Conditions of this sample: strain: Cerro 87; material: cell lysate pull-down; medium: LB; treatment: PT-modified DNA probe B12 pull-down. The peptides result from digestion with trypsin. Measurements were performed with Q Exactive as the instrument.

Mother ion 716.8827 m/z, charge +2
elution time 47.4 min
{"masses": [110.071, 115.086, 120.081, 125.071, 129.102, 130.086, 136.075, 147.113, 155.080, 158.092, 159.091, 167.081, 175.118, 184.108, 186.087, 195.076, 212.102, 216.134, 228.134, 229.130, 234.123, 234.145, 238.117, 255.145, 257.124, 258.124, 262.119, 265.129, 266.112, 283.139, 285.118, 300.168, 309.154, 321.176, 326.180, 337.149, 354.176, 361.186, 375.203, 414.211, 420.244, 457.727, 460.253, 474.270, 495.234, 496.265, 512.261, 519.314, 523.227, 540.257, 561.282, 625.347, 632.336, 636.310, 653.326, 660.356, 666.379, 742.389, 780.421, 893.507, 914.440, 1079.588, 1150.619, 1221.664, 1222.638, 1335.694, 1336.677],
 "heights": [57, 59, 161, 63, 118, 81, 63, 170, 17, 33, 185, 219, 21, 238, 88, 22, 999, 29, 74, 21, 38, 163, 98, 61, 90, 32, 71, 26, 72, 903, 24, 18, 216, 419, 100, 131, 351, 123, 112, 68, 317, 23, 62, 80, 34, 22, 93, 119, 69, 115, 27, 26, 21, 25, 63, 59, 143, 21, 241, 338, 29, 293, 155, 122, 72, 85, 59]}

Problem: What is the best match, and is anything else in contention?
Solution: PNAAWLNFVVSSK (99%)

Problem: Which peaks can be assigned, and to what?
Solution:
mz,ion
120.08,imm. F
129.10,y1-H2O
130.09,y1-NH3
147.11,y1
158.09,internal NA-CO
159.09,imm. W
184.11,a2
186.09,internal NA
195.08,b2-NH3
212.10,b2
216.13,y2-H2O
228.13,internal LN
234.12,internal NF-CO
234.15,y2
255.15,a3
257.12,internal NAA
258.12,internal AW
262.12,internal NF
265.13,b3-H2O
266.11,b3-NH3
283.14,b3
300.17,internal WL
321.18,y3
326.18,a4
337.15,b4-NH3
354.18,b4
361.19,internal NFV
375.20,internal LNF
414.21,internal WLN
420.24,y4
460.25,internal NFVV
474.27,internal LNFV
512.26,a5
519.31,y5
523.23,b5-NH3
540.26,b5
561.28,internal WLNF
636.31,b6-NH3
666.38,y6
780.42,y7
893.51,y8
914.44,b8
1079.59,y9
1150.62,y10
1221.66,y11
1335.69,y12

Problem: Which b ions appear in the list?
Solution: b2, b3, b4, b5 and b8.